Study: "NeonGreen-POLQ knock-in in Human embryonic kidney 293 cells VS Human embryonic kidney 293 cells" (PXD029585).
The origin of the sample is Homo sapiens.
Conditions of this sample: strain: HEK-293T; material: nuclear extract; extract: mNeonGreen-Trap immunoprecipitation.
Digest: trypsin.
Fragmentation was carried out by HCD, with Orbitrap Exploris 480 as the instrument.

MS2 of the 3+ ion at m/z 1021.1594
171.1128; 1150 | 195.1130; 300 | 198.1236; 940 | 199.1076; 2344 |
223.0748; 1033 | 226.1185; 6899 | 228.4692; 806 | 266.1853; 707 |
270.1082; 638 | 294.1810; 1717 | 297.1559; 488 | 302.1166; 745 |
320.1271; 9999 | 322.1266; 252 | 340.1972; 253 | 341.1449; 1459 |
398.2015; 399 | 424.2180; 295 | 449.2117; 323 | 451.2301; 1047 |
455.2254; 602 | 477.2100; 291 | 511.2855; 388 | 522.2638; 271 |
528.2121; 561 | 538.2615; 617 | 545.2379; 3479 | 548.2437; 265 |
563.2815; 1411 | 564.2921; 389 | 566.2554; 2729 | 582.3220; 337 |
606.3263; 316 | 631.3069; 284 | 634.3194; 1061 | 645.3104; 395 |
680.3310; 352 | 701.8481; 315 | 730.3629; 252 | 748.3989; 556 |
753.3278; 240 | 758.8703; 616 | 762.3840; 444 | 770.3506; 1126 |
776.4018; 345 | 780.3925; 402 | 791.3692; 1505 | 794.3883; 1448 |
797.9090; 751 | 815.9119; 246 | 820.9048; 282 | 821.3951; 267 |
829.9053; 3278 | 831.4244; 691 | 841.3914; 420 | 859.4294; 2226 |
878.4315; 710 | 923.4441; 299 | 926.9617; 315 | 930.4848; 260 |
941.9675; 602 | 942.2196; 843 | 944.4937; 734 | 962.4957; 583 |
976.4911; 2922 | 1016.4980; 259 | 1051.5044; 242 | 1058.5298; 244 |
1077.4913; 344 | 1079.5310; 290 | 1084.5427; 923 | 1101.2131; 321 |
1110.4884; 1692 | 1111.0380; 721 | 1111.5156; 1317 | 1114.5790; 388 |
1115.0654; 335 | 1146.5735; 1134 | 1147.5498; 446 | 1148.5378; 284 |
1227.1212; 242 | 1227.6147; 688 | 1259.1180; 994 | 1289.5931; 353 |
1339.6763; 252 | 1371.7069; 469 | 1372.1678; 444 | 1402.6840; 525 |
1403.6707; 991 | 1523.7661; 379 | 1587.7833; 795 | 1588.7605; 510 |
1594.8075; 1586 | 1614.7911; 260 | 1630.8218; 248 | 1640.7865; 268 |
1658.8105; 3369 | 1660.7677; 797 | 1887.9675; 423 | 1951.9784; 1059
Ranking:
- TPAQLAGHM[Oxidation]QTHLGGAAPPVPGDAPQPQPTC [near certain]
Mods: oxidation on M9; Elemental formula: C131H205N39O42S2; Mass error: +0.6 ppm; Backbone bonds with an ion: 21 of 30; Protein's organism: Homo sapiens; Observed mass: 3060.456 Da
Labelled peaks: y2 (223.0748); y3 (320.1271); y5 (545.2379); y7 (770.3506); y8 (841.3914); y11 (1110.4884); y14 (1403.6707); b2 (199.1076); b4 (398.2015); b5 (511.2855); b6 (582.3220); b8 (776.4018); b9 (923.4441); b10 (1051.5044); b12 (1289.5931); b12(2+) (645.3104); b13 (1402.6840); b13(2+) (701.8481); b14(2+) (730.3629); b15(2+) (758.8703); b16 (1587.7833); b16(2+) (794.3883); b17 (1658.8105); b17(2+) (829.9053); b18(2+) (878.4315); b19(2+) (926.9617); b20 (1951.9784); b20(2+) (976.4911); b23(2+) (1111.0380); b24(2+) (1146.5735); b26(2+) (1259.1180); y3-18 (302.1166); y5-17 (528.2121); y7-17 (753.3278); b16-64 (1523.7661); b17-64 (1594.8075); b17-18 (1640.7865); b17-18(2+) (820.9048); b17-17(2+) (821.3951); b21-17(2+) (1016.4980); a2 (171.1128); a17 (1630.8218); internal PP (195.1130); internal PQ-28 (198.1236); internal PQ (226.1185); internal PGD (270.1082); internal PPV (294.1810); internal PAQ (297.1559); internal PGDA (341.1449); internal PQPT (424.2180); internal PQPQ (451.2301); internal PPVPGD (563.2815); internal PGDAPQ (566.2554)